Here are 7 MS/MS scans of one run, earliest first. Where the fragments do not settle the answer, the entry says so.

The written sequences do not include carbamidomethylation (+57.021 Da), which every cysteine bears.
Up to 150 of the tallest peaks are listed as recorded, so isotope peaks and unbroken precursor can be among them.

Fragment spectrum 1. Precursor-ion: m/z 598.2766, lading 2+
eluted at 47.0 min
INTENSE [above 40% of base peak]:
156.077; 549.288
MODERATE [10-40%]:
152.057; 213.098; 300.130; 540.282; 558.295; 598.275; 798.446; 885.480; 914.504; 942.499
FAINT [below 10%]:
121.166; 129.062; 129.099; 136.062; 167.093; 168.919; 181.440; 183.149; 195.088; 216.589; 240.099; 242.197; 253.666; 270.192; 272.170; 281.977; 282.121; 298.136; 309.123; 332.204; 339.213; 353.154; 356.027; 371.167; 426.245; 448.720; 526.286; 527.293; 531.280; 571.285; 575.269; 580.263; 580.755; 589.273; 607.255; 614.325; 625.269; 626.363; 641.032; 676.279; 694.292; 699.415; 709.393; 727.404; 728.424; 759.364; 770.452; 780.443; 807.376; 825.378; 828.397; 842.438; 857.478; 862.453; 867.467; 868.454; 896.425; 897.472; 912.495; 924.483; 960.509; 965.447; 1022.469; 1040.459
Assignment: RLS[Phospho]STSLASGH (confidence 0.95)
Modified residues: phosphorylation on S3 | Chemical formula: C45H79N16O20P | Precursor mass error: -0.6 ppm | Matched intensity: 72% | Bonds covered: 7 of 10 | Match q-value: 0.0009 | Protein match: Serine/threonine-protein kinase D2 (PRKD2, Q9BZL6) | Location: 195-205 | Taxon: Homo sapiens | Observed mass: 1194.539 Da
Explained peaks: 156.08 y1+, 195.09 y2-H2O+, 213.10 y2+, 242.20 a2+, 270.19 b2+, 282.12 y3-H2O+, 300.13 y3+, 339.21 b3-H3PO4+, 353.15 y4-H2O+, 371.17 y4+, 426.25 b4-H3PO4+, 448.72 b8++, 527.29 b5-H3PO4+, 549.29 precursor-H3PO4++, 571.29 y6+, 589.27 precursor-H2O++, 598.28 precursor++, 607.26 b5-H2O+, 614.33 b6-H3PO4+, 625.27 b5+, 694.29 b6-H2O+, 727.40 b7-H3PO4+, 759.36 y8+, 798.45 b8-H3PO4+, 807.38 b7-H2O+, 825.38 b7+, 885.48 b9-H3PO4+, 896.43 b8+, 942.50 b10-H3PO4+, 965.45 b9-H2O+, 1022.47 b10-H2O+

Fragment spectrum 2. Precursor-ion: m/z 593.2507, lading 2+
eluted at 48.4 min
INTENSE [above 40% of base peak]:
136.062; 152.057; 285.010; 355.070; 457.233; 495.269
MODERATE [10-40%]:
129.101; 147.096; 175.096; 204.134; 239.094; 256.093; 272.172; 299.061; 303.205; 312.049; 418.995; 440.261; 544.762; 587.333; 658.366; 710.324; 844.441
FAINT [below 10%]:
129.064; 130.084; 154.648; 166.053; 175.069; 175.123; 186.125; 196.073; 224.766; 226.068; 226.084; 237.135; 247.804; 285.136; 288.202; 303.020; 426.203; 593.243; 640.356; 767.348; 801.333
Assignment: SSS[Phospho]GEAFHVGK (confidence 0.65); alternatively S[Phospho]SSGEAFHVGK (confidence 0.20); alternatively SS[Phospho]SGEAFHVGK (confidence 0.10)
The fragments leave the site open.
Protein match: Alpha-2-HS-glycoprotein (AHSG, P12763) | Location: 323-333 | Taxon: Bos taurus | Observed mass: 1184.487 Da
Explained peaks for the first candidate: 129.10 y1-H2O+, 130.08 y1-NH3+, 175.07 b2+, 186.13 y2-H2O+, 204.13 y2+, 303.21 y3+, 440.26 y4+, 457.23 y9-H3PO4++, 587.33 y5+, 658.37 y6+, 844.44 y8+

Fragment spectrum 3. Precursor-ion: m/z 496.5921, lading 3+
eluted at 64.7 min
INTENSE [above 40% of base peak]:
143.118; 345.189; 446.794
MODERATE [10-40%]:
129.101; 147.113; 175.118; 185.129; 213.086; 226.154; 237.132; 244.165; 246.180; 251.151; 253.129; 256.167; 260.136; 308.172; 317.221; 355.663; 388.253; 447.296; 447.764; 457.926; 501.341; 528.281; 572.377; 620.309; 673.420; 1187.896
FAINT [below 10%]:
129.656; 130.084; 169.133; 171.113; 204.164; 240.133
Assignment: AVHVSGS[Phospho]PTALAAVK (confidence 0.75); alternatively AVHVS[Phospho]GSPTALAAVK (confidence 0.20)
The fragments leave the site open.
Protein match: Transcriptional regulator QRICH1 (QRICH1, Q2TAL8) | Location: 339-353 | Taxon: Homo sapiens | Observed mass: 1486.754 Da
Explained peaks for the first candidate: 129.10 y1-H2O+, 130.08 y1-NH3+, 143.12 a2+, 147.11 y1+, 171.11 b2+, 246.18 y2+, 256.17 internal ALA, 308.17 b3+, 317.22 y3+, 388.25 y4+, 501.34 y5+, 572.38 y6+, 620.31 b7-H3PO4+, 673.42 y7+

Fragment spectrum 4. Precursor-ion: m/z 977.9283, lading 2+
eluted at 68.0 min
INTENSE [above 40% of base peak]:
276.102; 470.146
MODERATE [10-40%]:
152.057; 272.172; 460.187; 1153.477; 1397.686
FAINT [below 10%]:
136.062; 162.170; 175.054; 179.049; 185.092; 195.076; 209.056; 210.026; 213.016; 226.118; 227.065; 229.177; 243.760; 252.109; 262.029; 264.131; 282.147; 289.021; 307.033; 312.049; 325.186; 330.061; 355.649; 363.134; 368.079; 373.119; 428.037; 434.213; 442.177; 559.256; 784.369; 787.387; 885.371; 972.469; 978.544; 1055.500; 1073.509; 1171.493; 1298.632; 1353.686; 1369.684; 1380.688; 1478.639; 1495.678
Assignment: NHLS[Phospho]PQQGGATPQVPSPC (confidence 0.99)
Modified residues: phosphorylation on S4 | Chemical formula: C78H124N25O30PS | Precursor mass error: +0.8 ppm | Matched intensity: 63% | Bonds covered: 8 of 17 | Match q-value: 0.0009 | Protein match: Sentrin-specific protease 3 (SENP3, Q9H4L4) | Location: 166-183 | Taxon: Homo sapiens | Observed mass: 1953.842 Da
Explained peaks: 179.05 y1+, 185.09 internal PS, 226.12 internal PQ, 252.11 b2+, 276.10 y2+, 282.15 internal PSP, 325.19 internal PQV, 363.13 y3+, 434.21 b4-H3PO4+, 442.18 y4-H2O+, 460.19 y4+, 559.26 y5+, 784.37 y7+, 787.39 b7-H3PO4+, 885.37 b7+, 972.47 b10-H3PO4+, 1073.51 b11-H3PO4+, 1153.48 b11-H2O+, 1171.49 b11+, 1298.63 b13-H3PO4+, 1397.69 b14-H3PO4+, 1478.64 b14-NH3+, 1495.68 b14+

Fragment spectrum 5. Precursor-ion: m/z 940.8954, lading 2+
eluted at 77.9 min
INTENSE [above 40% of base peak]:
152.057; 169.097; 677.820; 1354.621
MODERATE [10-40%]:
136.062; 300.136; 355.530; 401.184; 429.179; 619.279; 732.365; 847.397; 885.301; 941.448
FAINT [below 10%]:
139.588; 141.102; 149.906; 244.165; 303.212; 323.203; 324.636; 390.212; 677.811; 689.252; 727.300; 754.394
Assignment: PAMEPGNGS[Phospho]LDLGGDSAGR (confidence 0.90)
Modified residues: phosphorylation on S9 | Chemical formula: C72H118N23O32PS | Precursor mass error: -0.5 ppm | Matched intensity: 58% | Bonds covered: 7 of 18 | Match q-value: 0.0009 | Protein match: Heterogeneous nuclear ribonucleoprotein U (HNRNPU, Q00839) | Location: 51-69 | Taxon: Homo sapiens | Observed mass: 1879.776 Da
Explained peaks: 141.10 a2+, 169.10 b2+, 300.14 b3+, 390.21 y4+, 401.18 a4+, 429.18 b4+, 619.28 y7+, 677.82 y15-H3PO4++, 732.37 y8+, 847.40 y9+, 1354.62 y15-H3PO4+

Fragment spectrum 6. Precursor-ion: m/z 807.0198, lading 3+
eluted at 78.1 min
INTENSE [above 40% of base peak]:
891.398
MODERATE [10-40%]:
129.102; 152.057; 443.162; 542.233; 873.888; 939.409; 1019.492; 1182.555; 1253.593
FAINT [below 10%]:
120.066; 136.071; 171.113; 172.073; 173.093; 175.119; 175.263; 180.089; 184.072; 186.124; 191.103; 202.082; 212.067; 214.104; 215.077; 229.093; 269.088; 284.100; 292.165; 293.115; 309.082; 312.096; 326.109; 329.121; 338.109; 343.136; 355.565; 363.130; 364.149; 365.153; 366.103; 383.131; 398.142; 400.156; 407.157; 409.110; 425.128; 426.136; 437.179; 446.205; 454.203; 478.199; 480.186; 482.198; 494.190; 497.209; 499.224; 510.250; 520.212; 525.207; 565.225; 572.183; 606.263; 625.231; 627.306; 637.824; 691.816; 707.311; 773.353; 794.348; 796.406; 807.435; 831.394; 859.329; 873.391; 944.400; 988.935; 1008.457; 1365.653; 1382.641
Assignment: [Carbamyl]-GNNNVMSNYEAYKPSTGAMGDR (confidence 0.65)
Observed mass: 2418.038 Da
Explained peaks: 175.12 y1+, 184.07 internal SN-H2O, 202.08 internal SN, 215.08 b2+, 229.09 internal NN, 292.17 internal YK, 293.12 internal YE, 312.10 b3-NH3+, 329.12 b3+, 343.14 internal NNN, 364.15 internal YEA, 365.15 internal YEA isotope, 407.16 internal NYE, 426.14 b4-NH3+, 443.16 b4+, 446.21 y9++, 478.20 y4+, 494.19 internal SNYE, 510.25 y10++, 525.21 b5-NH3+, 542.23 b5+, 606.26 y6+, 627.31 y12++, 691.82 y13++, 707.31 y7+, 773.35 y14++, 794.35 y8+, 873.39 y9-H2O+, 873.89 y16++, 891.40 y9+, 939.41 y17++, 988.94 y18++, 1019.49 y10+, 1182.56 y11+, 1253.59 y12+, 1382.64 y13+

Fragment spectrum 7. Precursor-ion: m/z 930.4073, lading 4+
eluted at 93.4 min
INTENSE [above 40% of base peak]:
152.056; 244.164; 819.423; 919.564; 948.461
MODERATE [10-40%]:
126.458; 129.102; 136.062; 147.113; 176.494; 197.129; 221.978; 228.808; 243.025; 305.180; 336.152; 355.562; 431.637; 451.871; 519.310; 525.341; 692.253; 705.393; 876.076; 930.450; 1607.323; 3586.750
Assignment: SDSS[Phospho]EGFLQLPHQDSQDSSSVGSNSLEDGQTLGTK as its M+1 isotope (confidence 0.15); alternatively SDS[Phospho]SEGFLQLPHQDSQDSSSVGSNSLEDGQTLGTK as its M+1 isotope (confidence 0.10); alternatively S[Phospho]DSSEGFLQLPHQDSQDSSSVGSNSLEDGQTLGTK as its M+1 isotope (confidence 0.10)
The fragments leave the site open.
Observed mass: 3717.600 Da (M+1 peak)
Explained peaks for the first candidate: 129.10 y1-H2O+, 147.11 y1+, 305.18 y3+, 519.31 y5+, 692.25 b7-H3PO4+, 819.42 y8+, 948.46 y9+

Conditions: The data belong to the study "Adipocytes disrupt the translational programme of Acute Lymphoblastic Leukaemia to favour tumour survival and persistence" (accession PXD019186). The origin of the sample is Homo sapiens. Protein digestion was performed with trypsin. Instrument: Q Exactive.